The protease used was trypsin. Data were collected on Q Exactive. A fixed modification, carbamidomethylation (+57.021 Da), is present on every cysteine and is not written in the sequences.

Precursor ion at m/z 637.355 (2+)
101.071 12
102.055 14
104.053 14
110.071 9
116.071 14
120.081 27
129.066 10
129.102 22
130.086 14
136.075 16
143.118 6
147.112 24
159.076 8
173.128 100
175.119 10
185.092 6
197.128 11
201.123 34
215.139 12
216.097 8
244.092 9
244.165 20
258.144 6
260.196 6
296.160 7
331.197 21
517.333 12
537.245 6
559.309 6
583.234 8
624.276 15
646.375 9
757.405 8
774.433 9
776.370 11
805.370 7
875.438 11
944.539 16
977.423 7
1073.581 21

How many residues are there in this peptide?
Its length is 12 residues.

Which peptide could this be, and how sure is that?
SIEGLQEGSLLK
Assignment confidence: 99%

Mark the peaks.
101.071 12 Q immonium
102.055 14 E immonium
104.053 14 ?
110.071 9 ?
116.071 14 ?
120.081 27 ?
129.066 10 ?
129.102 22 y1-H2O
130.086 14 y1-NH3
136.075 16 ?
143.118 6 ?
147.112 24 y1
159.076 8 ?
173.128 100 a2
175.119 10 ?
185.092 6 ?
197.128 11 ?
201.123 34 b2
215.139 12 ?
216.097 8 ?
244.092 9 ?
244.165 20 ?
258.144 6 internal-GSL
260.196 6 y2
296.160 7 ?
331.197 21 ?
517.333 12 y5
537.245 6 ?
559.309 6 ?
583.234 8 ?
624.276 15 ?
646.375 9 y6
757.405 8 y7-NH3
774.433 9 y7
776.370 11 ?
805.370 7 ?
875.438 11 ?
944.539 16 y9
977.423 7 ?
1073.581 21 y10